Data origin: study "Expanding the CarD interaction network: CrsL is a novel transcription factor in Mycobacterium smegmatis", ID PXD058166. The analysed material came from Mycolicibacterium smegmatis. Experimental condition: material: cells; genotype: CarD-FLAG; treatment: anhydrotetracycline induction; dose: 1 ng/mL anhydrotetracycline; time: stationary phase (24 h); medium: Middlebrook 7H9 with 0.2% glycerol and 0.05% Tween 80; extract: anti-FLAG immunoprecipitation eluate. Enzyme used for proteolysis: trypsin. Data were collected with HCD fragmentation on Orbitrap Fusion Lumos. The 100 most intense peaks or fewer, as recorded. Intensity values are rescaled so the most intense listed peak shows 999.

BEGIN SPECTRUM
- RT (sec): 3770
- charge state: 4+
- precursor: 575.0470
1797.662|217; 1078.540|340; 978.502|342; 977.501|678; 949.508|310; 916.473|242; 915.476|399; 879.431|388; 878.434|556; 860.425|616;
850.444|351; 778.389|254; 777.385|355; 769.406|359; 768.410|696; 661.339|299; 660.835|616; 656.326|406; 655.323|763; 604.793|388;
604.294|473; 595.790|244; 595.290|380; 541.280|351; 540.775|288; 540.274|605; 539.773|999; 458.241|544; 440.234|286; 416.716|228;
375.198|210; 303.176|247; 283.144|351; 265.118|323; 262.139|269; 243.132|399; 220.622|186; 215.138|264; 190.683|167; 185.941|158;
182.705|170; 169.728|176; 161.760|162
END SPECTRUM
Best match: SSFREGLTVLEYFINTHGAR
P(correct): 0.99
PTMs: none
Formula: C103H157N29O31
Theoretical neutral mass: 2296.1600 Da
Mass error: -0.5 ppm
Protein: DNA-directed RNA polymerase subunit beta' (rpoC, A0QS66)
Protein's organism: Mycolicibacterium smegmatis
Observed mass: 2296.159 Da
Order taken from the database: S1-L7, N15-T16, G18-R20
Annotated peaks: 215.138 = int(LT), 220.622 = y4^2+, 243.132 = int(LE), 262.139 = y5-18^2+, 303.176 = y3, 375.198 = int(FIN), 440.234 = y4, 458.241 = y8^2+, 539.773 = y9^2+, 540.274 = y9^2+ M+1, 540.775 = y9^2+ M+2, 541.280 = y9^2+ M+3, 595.290 = y10-18^2+, 595.790 = y10-18^2+ M+1, 604.294 = y10^2+, 604.793 = y10^2+ M+1, 655.323 = y6, 656.326 = y6 M+1, 660.835 = y11^2+, 661.339 = y11^2+ M+1, 768.410 = y7, 769.406 = y7 M+1, 777.385 = b7, 778.389 = b7 M+1, 860.425 = b8-18, 878.434 = b8, 879.431 = b8 M+1, 915.476 = y8, 916.473 = y8 M+1, 949.508 = a9, 977.501 = b9, 978.502 = b9 M+1, 1078.540 = y9